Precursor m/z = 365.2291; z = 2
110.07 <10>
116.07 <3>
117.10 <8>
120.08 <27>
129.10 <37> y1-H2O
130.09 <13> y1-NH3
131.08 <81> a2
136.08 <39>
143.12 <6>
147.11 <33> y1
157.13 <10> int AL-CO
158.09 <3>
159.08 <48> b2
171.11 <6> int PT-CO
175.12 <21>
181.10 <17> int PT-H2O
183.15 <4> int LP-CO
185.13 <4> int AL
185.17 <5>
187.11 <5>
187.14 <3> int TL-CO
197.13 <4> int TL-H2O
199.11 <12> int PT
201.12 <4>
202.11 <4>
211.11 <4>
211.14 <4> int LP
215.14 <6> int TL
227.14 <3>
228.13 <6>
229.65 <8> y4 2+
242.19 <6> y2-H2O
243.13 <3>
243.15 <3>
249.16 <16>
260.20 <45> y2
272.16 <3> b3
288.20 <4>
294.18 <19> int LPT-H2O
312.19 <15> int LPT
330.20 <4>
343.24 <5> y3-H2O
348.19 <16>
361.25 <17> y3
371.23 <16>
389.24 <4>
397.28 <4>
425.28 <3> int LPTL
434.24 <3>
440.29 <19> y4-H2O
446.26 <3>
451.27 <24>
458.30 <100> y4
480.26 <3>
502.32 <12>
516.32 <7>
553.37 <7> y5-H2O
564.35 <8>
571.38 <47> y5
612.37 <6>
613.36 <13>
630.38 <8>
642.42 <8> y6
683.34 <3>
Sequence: SALPTLK
Chance of being right: 99%
Modified residues: none; Calculated mass: 728.4432 Da; Mass error: +0.6 ppm; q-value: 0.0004; Protein match: Phosphoglycerate kinase, glycosomal (P07378); Protein positions: 42-48; Species: Trypanosoma brucei; Neutral mass: 728.444 Da

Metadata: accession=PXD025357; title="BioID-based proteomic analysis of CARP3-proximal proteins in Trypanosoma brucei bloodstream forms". The analysed material came from Trypanosoma brucei. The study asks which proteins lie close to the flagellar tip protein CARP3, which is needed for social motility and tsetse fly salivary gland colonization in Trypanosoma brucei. The sample: material: cells; time: bloodstream form. Proteins were proteolysed with trypsin. These spectra were measured on Q Exactive. Processing: isotope clusters collapsed and converted to charge 1; other peaks left as measured.